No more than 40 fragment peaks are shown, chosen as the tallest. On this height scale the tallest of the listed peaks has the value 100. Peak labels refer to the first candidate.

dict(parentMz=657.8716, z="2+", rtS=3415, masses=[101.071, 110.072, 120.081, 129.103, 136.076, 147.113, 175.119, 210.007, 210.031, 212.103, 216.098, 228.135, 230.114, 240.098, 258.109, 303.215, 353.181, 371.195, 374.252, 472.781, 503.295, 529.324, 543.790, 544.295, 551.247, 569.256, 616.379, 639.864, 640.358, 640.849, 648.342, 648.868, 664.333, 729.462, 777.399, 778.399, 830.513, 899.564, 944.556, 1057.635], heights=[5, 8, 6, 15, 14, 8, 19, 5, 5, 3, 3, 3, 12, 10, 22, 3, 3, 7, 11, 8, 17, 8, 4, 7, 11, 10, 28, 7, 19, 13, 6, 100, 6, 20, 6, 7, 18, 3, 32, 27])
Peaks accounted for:
  175.119 y1 +R
  303.215 y2 +K
  374.252 y3 +A
  503.295 y4 +E
  616.379 y5 +L
  729.462 y6 +L
  830.513 y7 +T
  944.556 y8 +N
  472.781 y8^2+
  1057.635 y9 +I
  529.324 y9^2+
  258.109 b2 +QE
  371.195 b3 +I
  240.098 b2-H2O
  353.181 b3-H2O
  569.256 b5-NH3
  101.071 a1
  230.114 a2
  648.868 parent-H2O^2+
  216.098 NT internal
  228.135 IN internal
Best candidate: QEINTLLEAKR
Estimated confidence: almost certain
Chemical formula: C56H99N17O19
Theoretical neutral mass: 1313.7303 Da
Mass error: -1.3 ppm

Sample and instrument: Sample source (organism): Homo sapiens. Conditions of this sample: material: cultured breast cancer cells. enzyme=trypsin. Peptides were fragmented with HCD.